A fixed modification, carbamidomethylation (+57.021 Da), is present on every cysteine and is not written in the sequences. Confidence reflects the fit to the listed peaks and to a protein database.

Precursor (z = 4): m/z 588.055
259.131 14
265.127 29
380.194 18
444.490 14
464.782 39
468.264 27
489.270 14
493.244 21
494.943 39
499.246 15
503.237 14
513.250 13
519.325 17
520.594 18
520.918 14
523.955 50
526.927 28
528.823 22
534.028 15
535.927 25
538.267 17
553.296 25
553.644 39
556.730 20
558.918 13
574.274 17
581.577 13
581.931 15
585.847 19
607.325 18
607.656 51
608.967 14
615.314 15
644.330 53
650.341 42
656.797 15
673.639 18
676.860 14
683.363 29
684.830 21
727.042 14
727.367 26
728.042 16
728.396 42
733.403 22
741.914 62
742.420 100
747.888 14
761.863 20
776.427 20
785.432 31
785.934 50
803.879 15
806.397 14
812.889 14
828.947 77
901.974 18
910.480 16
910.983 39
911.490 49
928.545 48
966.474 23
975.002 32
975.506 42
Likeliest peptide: AVMVEYSSPNTNKPLHLGHVR (very strong, 99%)
Modified residues: none | Formula: C103H165N31O30S | Explained intensity: 49% | Backbone bonds with an ion: 11 of 20 | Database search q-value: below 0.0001 | Measured neutral mass: 2348.191 Da | Stretches of unproven order: A1-V2, P9-T11, P14-L17, G18-R21
Labelled peaks:
mz,ion
468.264,y4
928.545,y8
464.782,y8++
528.823,y9++
585.847,y10++
741.914,y13++
494.943,y13+++
785.432,y14++
523.955,y14+++
828.947,y15++
910.480,y16++
607.325,y16+++
975.002,y17++
650.341,y17+++
683.363,y18+++
727.042,y19+++
733.403,y13-NH3++
776.427,y14-H2O++
901.974,y16-NH3++
966.474,y17-NH3++
742.420,y13++ M+1
785.934,y14++ M+1
975.506,y17++ M+1

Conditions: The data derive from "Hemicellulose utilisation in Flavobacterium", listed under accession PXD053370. The sample was obtained from Flavobacterium sp. F52. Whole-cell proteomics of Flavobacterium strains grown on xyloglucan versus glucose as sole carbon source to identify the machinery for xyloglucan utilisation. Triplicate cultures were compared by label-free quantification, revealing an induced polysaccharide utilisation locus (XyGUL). Recorded for this sample: strain: DSM2064 (UW101); material: whole cells; medium: minimal A medium with xyloglucan. The digesting enzyme was trypsin. Spectra were acquired on Orbitrap Fusion.